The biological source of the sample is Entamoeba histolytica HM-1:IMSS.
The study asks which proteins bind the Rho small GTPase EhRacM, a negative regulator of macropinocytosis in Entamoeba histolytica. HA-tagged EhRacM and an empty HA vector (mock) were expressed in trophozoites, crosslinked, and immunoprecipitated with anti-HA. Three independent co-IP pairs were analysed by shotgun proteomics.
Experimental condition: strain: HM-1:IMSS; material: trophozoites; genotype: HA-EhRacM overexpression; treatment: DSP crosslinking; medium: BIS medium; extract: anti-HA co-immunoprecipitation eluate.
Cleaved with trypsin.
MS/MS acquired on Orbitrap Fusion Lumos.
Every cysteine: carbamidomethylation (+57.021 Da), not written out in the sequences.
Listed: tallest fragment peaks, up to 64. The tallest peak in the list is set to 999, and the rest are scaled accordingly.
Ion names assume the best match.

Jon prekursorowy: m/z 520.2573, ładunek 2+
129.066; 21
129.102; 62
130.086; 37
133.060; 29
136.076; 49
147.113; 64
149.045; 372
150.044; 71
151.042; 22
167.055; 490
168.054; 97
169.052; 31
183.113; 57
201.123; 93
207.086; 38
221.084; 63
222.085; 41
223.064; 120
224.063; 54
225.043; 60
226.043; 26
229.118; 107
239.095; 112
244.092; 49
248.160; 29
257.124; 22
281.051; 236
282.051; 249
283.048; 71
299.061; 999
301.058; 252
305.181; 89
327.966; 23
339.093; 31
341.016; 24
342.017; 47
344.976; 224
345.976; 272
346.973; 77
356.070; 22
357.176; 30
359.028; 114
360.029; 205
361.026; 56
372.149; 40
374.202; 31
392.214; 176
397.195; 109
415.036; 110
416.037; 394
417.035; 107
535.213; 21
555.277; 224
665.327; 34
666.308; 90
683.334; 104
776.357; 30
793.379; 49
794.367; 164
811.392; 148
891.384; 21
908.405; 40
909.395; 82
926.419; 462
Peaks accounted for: 129.102 [y1-H2O] | 130.086 [y1-NH3] | 136.076 [imm Y] | 147.113 [y1] | 201.123 [a2] | 229.118 [b2] | 248.160 [y2] | 305.181 [y3] | 357.176 [b3] | 372.149 [internal DQQ] | 374.202 [y4-H2O] | 392.214 [y4] | 397.195 [y7-H2O 2+] | 535.213 [internal DQQY] | 555.277 [y5] | 665.327 [y6-H2O] | 666.308 [y6-NH3] | 683.334 [y6] | 793.379 [y7-H2O] | 794.367 [y7-NH3] | 811.392 [y7] | 908.405 [y8-H2O] | 909.395 [y8-NH3] | 926.419 [y8]
Candidates:
* IDQQYSGTK: confident
Mass error: +1.8 ppm; Explained intensity: 30%; Cleavages seen: 8 of 8; Precursor neutral mass: 1038.500 Da; Residues whose order the peaks leave open: none